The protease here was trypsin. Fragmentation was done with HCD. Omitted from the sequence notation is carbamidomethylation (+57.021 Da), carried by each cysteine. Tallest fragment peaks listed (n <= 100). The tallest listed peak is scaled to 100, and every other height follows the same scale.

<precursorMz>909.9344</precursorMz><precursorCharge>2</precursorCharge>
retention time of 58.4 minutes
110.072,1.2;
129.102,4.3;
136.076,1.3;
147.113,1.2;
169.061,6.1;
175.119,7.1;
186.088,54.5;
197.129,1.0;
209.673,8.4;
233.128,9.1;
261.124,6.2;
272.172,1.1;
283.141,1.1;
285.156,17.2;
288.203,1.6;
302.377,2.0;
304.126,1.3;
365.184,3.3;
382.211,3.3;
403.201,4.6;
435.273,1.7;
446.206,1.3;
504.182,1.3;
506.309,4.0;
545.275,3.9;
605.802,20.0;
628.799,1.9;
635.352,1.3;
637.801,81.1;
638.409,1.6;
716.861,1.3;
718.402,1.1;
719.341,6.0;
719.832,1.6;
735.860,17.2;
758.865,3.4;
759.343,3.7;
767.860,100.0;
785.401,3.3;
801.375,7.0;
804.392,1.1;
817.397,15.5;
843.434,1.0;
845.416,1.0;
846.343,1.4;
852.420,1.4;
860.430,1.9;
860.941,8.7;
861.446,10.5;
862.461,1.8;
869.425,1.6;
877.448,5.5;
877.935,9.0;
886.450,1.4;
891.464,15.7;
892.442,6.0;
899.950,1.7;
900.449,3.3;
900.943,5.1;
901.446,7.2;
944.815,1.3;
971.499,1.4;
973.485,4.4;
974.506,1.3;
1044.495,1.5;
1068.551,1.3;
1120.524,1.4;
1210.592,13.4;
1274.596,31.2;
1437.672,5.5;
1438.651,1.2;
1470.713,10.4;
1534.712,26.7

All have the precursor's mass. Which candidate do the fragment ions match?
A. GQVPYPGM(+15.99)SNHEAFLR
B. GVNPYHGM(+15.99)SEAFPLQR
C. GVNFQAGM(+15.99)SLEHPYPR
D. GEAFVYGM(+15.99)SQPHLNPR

Answer: A

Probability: 0.99
Peaks accounted for: H immonium at 110.07 | Y immonium at 136.08 | b2-NH3 at 169.06 | y1 at 175.12 | b2 at 186.09 | internal-VP at 197.13 | internal-PY-CO at 233.13 | internal-PY at 261.12 | b3 at 285.16 | y2 at 288.20 | b4-NH3 at 365.18 | b4 at 382.21 | y3 at 435.27 | y4 at 506.31 | b5 at 545.28 | y11-CH4SO^2 at 605.80 | y11-H2O^2 at 628.80 | y5 at 635.35 | y11^2 at 637.80 | y13-CH4SO^2 at 735.86 | y13-NH3^2 at 759.34 | y13^2 at 767.86 | y14^2 at 817.40 | y7-NH3 at 869.43 | precursor-CH4SO^2 at 877.94 | y7 at 886.45 | y8 at 973.49 | y9 at 1120.52 | y11-CH4SO at 1210.59 | y11 at 1274.60 | y12 at 1437.67 | y13-CH4SO at 1470.71 | y13 at 1534.71